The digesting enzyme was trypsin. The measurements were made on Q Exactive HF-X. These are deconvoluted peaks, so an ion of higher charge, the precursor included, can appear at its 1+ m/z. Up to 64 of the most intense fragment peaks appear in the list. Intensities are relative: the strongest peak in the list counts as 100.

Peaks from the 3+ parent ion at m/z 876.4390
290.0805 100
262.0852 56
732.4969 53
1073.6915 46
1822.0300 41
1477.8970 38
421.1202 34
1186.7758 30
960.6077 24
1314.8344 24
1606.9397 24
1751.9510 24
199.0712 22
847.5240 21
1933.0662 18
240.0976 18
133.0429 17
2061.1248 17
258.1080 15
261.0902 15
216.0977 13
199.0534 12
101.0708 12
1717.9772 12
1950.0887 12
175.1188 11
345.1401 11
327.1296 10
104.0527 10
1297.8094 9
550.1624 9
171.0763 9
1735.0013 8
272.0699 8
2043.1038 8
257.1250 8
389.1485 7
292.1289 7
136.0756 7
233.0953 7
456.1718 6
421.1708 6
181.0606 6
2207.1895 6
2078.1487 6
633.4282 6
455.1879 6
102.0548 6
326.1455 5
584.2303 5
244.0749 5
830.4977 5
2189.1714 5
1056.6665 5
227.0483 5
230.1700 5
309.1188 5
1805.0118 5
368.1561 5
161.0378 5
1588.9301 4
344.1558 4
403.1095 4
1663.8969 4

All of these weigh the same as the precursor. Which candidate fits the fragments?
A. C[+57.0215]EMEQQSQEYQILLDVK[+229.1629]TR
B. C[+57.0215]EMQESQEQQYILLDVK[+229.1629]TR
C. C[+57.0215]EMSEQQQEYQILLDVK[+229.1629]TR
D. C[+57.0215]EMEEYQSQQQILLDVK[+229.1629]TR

C[+57.0215]EMEQQSQEYQILLDVK[+229.1629]TR, candidate A.

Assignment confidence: 0.99
Assignments: 101.07 immonium Q | 102.05 immonium E | 104.05 immonium M | 133.04 a1+ | 136.08 immonium Y | 175.12 y1+ | 216.10 int. QS | 230.17 tag ion | 233.10 int. EM-CO | 240.10 int. EQ-H2O | 257.13 int. QQ | 258.11 int. EQ | 261.09 int. EM | 262.09 a2+ | 272.07 b2-H2O+ | 290.08 b2+ | 292.13 int. YQ | 326.15 int. QQS-H2O | 327.13 int. SQE-H2O | 344.16 int. QQS | 345.14 int. SQE | 389.15 int. MEQ | 403.11 b3-H2O+ | 421.12 b3+ | 421.17 int. QEY | 550.16 b4+ | 633.43 y3+ | 732.50 y4+ | 830.50 y5-NH3+ | 847.52 y5+ | 960.61 y6+ | 1056.67 y7-NH3+ | 1073.69 y7+ | 1186.78 y8+ | 1297.81 y9-NH3+ | 1314.83 y9+ | 1477.90 y10+ | 1588.93 y11-H2O+ | 1606.94 y11+ | 1717.98 y12-NH3+ | 1735.00 y12+ | 1805.01 y13-NH3+ | 1822.03 y13+ | 1933.07 y14-NH3+ | 1950.09 y14+ | 2061.12 y15-NH3+ | 2078.15 y15+ | 2189.17 y16-H2O+ | 2207.19 y16+